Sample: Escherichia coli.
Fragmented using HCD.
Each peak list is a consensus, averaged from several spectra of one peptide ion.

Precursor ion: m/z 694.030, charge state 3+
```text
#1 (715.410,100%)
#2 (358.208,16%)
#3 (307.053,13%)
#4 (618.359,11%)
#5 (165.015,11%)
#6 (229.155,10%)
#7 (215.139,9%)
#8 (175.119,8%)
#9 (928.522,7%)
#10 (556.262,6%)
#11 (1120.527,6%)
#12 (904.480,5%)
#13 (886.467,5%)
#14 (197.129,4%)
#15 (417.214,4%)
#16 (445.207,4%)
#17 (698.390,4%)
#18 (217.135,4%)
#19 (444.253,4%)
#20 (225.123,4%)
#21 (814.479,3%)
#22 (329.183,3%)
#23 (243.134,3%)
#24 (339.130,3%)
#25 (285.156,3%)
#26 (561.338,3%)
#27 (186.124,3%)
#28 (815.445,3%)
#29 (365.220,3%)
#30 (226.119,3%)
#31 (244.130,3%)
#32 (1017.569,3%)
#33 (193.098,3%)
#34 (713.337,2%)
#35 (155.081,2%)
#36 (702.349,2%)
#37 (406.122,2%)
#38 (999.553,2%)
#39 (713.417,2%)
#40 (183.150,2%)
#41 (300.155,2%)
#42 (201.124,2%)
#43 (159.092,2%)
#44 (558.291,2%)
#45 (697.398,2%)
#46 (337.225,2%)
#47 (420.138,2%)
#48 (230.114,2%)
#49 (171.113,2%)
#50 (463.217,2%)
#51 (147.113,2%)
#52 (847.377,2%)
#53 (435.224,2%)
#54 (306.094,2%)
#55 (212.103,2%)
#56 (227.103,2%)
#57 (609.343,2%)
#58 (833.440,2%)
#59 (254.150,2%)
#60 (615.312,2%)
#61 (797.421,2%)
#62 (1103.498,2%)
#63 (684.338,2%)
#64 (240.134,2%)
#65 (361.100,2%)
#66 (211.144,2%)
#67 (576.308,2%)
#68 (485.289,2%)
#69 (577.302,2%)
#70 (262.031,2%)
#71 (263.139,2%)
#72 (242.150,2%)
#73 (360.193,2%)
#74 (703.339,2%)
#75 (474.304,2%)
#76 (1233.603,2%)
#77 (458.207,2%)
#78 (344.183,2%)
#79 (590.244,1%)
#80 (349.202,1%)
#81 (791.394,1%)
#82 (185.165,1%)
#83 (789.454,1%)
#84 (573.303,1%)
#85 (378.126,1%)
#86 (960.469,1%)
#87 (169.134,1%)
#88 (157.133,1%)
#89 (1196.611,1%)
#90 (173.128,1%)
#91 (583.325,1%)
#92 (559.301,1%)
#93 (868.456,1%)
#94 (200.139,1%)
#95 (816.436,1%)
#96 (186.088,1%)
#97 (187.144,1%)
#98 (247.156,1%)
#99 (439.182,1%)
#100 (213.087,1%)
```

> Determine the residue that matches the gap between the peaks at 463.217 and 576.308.
It works out to 113.091, which fits leucine or isoleucine (L/I) (residue mass 113.084).

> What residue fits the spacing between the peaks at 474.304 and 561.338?
The gap comes to 87.034. The residue that fits is serine (S), residue mass 87.032.

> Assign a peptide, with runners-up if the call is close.
- ELGYLGSLAIC(diox)NVPGSSLVR | 99%

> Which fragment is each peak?
715.410 [y_7]; 358.208 [y_7²⁺]; 618.359 [y_6]; 215.139 [a_2]; 175.119 [y_1]; 928.522 [y_9]; 904.480 [b_9]; 886.467 [b_9-H2O]; 197.129 [int. VP]; 445.207 [b_4-H2O]; 698.390 [y_7-NH3]; 225.123 [b_2-H2O]; 814.479 [y_8]; 329.183 [int. GSLA]; 243.134 [b_2]; 561.338 [y_5]; 1017.569 [b_10]; 155.081 [int. PG]; 702.349 [b_7-H2O]; 999.553 [b_10-H2O]; 300.155 [b_3]; 201.124 [int. SL]; 558.291 [b_5-H2O]; 697.398 [y_7-H2O]; 171.113 [int. LG]; 463.217 [b_4]; 435.224 [a_4]; 833.440 [b_8]; 254.150 [int. VPG]; 615.312 [b_6-H2O]; 576.308 [b_5]; 474.304 [y_4]; 349.202 [y_7-H2O²⁺]; 169.134 [int. VP-CO]; 173.128 [int. SL-CO]; 559.301 [b_5-H2O+i]

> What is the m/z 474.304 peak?
It is y_4 at m/z 474.304: the last 4 residues (SLVR), charge 1+.

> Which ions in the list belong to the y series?
y1, y4, y5, y6, y7, y8 and y9.

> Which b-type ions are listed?
b2, b3, b4, b5, b8, b9 and b10.